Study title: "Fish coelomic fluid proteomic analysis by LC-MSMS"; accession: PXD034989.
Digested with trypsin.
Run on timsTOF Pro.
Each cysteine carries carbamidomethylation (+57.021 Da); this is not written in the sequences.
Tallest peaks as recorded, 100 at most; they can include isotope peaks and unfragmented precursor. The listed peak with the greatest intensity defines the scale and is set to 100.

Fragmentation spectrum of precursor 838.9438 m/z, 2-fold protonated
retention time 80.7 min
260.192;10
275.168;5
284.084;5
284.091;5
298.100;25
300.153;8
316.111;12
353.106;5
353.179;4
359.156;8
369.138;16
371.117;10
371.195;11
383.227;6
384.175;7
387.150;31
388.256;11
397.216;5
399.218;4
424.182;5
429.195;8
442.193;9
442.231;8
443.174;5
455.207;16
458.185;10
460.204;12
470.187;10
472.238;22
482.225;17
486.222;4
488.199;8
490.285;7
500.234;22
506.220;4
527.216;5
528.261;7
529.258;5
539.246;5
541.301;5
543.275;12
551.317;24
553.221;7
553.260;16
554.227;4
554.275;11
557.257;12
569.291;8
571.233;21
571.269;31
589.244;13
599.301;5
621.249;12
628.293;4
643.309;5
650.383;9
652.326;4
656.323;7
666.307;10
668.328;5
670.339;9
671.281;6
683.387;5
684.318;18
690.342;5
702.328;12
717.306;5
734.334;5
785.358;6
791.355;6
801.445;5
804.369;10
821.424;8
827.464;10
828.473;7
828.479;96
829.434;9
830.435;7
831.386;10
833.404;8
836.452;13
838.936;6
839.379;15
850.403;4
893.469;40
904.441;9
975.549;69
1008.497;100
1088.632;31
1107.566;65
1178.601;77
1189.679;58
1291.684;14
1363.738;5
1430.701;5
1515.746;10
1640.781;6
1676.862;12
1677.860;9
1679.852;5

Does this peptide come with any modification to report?
The answer is no.

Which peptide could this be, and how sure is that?
1. EGDSVTLFPQLTEIK - secure, 99%

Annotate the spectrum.
284.084 [b3-H2O] | 359.156 [int(GDSV)] | 371.117 [b4-H2O] | 460.204 [a5] | 470.187 [b5-H2O] | 472.238 [int(QLTE)] | 488.199 [b5] | 490.285 [y4] | 569.291 [int(PQLTE)] | 571.233 [b6-H2O] | 589.244 [b6] | 684.318 [b7-H2O] | 702.328 [b7] | 828.479 [y7] | 831.386 [b8-H2O] | 838.936 [p++] | 975.549 [y8] | 1088.632 [y9] | 1189.679 [y10] | 1676.862 [p] | 1677.860 [p isotope]
Another precursor seems to contribute: EADALAVDGGEVYIAGK (2+, m/z 839.42): 275.168 [y3] | 316.111 [b3] | 387.150 [b4] | 388.256 [y4] | 500.234 [b5] | 551.317 [y5] | 571.269 [b6] | 650.383 [y6] | 670.339 [b7] | 836.452 [y8] | 893.469 [y9] | 1008.497 [y10] | 1107.566 [y11] | 1178.601 [y12] | 1291.684 [y13]